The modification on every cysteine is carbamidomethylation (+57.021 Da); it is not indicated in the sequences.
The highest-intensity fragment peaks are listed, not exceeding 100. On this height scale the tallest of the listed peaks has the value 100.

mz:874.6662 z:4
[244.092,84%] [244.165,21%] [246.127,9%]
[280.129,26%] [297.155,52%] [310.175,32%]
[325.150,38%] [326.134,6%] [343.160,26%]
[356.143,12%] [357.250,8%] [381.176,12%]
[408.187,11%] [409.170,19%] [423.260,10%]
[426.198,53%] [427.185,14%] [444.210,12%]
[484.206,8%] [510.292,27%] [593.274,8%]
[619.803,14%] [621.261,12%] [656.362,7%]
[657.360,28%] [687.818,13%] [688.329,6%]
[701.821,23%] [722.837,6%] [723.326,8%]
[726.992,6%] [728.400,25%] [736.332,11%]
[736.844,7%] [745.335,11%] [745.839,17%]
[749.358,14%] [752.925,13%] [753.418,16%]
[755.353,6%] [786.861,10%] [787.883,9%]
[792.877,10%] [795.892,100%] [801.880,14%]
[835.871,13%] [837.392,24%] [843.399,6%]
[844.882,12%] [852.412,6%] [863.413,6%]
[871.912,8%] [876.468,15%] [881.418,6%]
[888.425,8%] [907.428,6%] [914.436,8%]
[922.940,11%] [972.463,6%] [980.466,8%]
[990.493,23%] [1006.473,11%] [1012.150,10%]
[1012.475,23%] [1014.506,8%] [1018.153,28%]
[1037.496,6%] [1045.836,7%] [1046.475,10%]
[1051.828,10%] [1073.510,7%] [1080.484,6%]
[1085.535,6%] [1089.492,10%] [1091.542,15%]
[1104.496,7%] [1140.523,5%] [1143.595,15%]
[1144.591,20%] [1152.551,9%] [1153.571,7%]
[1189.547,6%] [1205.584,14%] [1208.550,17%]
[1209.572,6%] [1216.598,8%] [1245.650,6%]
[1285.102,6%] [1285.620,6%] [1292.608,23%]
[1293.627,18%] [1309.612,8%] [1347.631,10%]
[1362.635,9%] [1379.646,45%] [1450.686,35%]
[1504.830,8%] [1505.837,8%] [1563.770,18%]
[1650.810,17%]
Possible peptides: {"ENVTPEEQHKGTSVDGHSLASSNTDFAFSLYK": 0.99}
Mods: none; Precursor mass error: +3.7 ppm; Matched intensity: 45%; Termini: one end was not made by the enzyme
Assigned peaks: 244.092 = b2, 310.175 = y2, 325.150 = b3-H2O, 326.134 = b3-NH3, 343.160 = b3, 356.143 = internal-PEE, 423.260 = y3, 426.198 = b4-H2O, 427.185 = b4-NH3, 444.210 = b4, 484.206 = internal-PEEQ, 510.292 = y4, 621.261 = internal-PEEQH, 657.360 = y5, 728.400 = y6, 749.358 = internal-PEEQHK, 914.436 = y17-NH3++, 922.940 = y17++, 980.466 = y18++, 990.493 = y8, 1018.153 = y28+++, 1051.828 = y29+++, 1073.510 = y20++, 1091.542 = y9, 1152.551 = y22++, 1205.584 = y10, 1216.598 = y23++, 1292.608 = y11, 1362.635 = y12-NH3, 1379.646 = y12, 1450.686 = y13, 1563.770 = y14, 1650.810 = y15

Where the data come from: Digest: trypsin.